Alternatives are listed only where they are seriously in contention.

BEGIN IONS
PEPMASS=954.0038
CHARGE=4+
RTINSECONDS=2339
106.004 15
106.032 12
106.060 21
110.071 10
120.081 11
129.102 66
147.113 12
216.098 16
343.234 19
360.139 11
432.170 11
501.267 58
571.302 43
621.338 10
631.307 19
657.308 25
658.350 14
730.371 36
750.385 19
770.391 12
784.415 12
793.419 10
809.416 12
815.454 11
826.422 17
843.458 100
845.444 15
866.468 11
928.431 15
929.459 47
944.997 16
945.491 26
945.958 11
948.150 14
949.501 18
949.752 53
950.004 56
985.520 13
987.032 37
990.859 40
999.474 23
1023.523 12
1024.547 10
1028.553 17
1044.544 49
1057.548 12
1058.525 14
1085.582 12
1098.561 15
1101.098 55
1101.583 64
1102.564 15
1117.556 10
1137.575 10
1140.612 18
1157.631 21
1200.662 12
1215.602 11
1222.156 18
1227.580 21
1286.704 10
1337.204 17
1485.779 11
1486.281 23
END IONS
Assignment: NTTDKAVIPTVTEEILDGGKIVASTTTKGEEIPAGEK 99%
Modified residues: none
Theoretical neutral mass: 3811.9943 Da
Explained intensity: 64%
Bond coverage: 18 of 36
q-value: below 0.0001
Organism: Akkermansia muciniphila
Precursor neutral mass: 3811.986 Da
Order not fixed by the main ion series: N1-T2, T3-D4, K5-A6, P9-V11, G19-I21, V22-T27, G29-I32, P33-E36
Labelled peaks: 147.113 y1, 501.267 y5, 929.459 y9, 1057.548 y10, 809.416 y16(2+), 987.032 y20(2+), 658.350 y20(3+), 1044.544 y21(2+), 1101.098 y22(2+), 1157.631 y23(2+), 1222.156 y24(2+), 1337.204 y26(2+), 1485.779 y29(2+), 990.859 y29(3+), 1028.553 y30(3+), 216.098 b2, 432.170 b4, 631.307 b6, 730.371 b7, 843.458 b8, 1140.612 b11, 621.338 b12(2+), 750.385 b14(2+), 949.501 b18(2+), 129.102 y1-18, 950.004 y19-17(2+), 826.422 b8-17, 1024.547 b10-17, 949.752 p-17(4+), 360.139 TEE internal, 657.308 PTVTEE internal, 1486.281 y29(2+) iso1
Another precursor seems to contribute: ALGLDLVEVAGNADPPVCR (2+), giving 571.302 y5, 928.431 y9, 999.474 y10, 1227.580 y12

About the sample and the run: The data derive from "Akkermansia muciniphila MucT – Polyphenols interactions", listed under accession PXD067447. The sample was sourced from Akkermansia muciniphila ATCC BAA-835. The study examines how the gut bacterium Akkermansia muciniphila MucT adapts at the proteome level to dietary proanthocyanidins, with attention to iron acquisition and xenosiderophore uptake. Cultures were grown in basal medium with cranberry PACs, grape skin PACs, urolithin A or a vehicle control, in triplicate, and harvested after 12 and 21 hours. The sample: strain: MucT (ATCC BAA-835); material: cells; medium: basal medium; treatment: vehicle control; time: 21 h. Digestion of the proteins employed trypsin. The instrument was Orbitrap Exploris 480, and the fragmentation method was HCD.